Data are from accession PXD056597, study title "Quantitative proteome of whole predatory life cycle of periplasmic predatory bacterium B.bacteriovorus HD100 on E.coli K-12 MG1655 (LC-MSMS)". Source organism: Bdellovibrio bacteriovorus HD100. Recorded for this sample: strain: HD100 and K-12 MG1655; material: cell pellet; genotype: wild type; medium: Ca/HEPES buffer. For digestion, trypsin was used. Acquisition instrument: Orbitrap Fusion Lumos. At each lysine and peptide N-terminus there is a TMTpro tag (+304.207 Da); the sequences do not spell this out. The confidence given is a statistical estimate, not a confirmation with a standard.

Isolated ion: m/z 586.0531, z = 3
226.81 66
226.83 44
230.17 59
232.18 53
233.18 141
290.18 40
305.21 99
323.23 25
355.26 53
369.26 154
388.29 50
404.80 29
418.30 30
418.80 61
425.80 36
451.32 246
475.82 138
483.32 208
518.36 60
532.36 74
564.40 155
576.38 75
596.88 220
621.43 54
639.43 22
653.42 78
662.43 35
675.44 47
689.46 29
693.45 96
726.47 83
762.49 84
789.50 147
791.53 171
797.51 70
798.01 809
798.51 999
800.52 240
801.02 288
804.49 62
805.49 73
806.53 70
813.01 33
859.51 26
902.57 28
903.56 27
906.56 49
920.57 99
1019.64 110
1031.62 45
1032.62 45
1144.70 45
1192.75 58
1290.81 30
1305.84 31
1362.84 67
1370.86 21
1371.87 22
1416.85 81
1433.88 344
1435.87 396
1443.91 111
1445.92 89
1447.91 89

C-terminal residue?
Lysine, i.e. K.

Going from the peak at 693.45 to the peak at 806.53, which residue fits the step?
The difference is 113.08, which corresponds to leucine or isoleucine (L/I), residue mass 113.08.

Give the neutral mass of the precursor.
1755.137 Da; that is (m/z − 1.00728) times 3.

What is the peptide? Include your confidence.
KVNLELK
Posterior probability: 0.99
Also possible: none

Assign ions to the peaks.
  451.32 y1
  564.40 y2
  693.45 y3
  806.53 y4
  920.57 y5
  1019.64 y6
  369.26 b1++
  418.80 b2++
  475.82 b3++
  532.36 b4++
  1192.75 b5
  596.88 b5++
  1305.84 b6
  653.42 b6++
  675.44 y3-H2O
  789.50 y4-NH3
  305.21 tag ion

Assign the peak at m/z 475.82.
m/z 475.82 is labelled b3++, which refers to the first 3 residues (KVN), charge 2+.

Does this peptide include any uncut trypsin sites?
1, C-terminal to K1.